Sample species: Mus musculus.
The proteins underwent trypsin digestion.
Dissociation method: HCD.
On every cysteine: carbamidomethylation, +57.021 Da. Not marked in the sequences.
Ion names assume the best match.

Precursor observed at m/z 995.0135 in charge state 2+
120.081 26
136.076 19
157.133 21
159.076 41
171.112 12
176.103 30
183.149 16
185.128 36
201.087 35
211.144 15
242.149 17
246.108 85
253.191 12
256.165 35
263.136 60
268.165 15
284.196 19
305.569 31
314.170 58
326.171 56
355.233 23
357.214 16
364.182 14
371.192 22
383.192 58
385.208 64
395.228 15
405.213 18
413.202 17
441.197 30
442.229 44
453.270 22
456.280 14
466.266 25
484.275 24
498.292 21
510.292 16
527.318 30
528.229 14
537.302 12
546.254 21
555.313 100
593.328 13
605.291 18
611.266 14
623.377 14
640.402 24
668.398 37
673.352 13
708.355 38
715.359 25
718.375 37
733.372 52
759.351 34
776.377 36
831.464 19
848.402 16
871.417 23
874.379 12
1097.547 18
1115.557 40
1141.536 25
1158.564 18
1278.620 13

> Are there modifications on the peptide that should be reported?
The answer is yes: citrullination on R19.

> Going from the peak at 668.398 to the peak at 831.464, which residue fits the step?
Subtraction gives 163.066, which matches the residue mass of tyrosine (Y) (163.063).

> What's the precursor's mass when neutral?
Result 1988.012 Da; calc: (m/z − 1.00728) × 2.

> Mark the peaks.
555.313 [b6], 246.108 [y2-NH3], 385.208 [b4], 263.136 [y2], 383.192 [internal-PAVD], 314.170 [internal-IAE], 326.171 [internal-DPL], 159.076 [y1-NH3], 668.398 [b7], 185.128 [b2], 776.377 [y7], 256.165 [b3], 759.351 [y7-NH3], 441.197 [internal-DPLD], 176.103 [y1], 527.318 [a6], 1141.536 [y11-NH3], 640.402 [a7], 371.192 [internal-AELG], 498.292 [b5], 157.133 [a2], 284.196 [internal-LGI], 831.464 [b8], 136.076 [imm. Y], 1158.564 [y11], 413.202 [internal-PLDS], 357.214 [a4], 268.165 [internal-PAV], 364.182 [y3], 593.328 [internal-PAVDPL], 537.302 [b6-H2O], 874.379 [y8-NH3]

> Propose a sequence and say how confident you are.
1. AIAELGIYPAVDPLDSTSR[Deamidated]	90%

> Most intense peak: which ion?
mz=555.313; ion=b6; description=the first 6 residues (AIAELG), charge 1+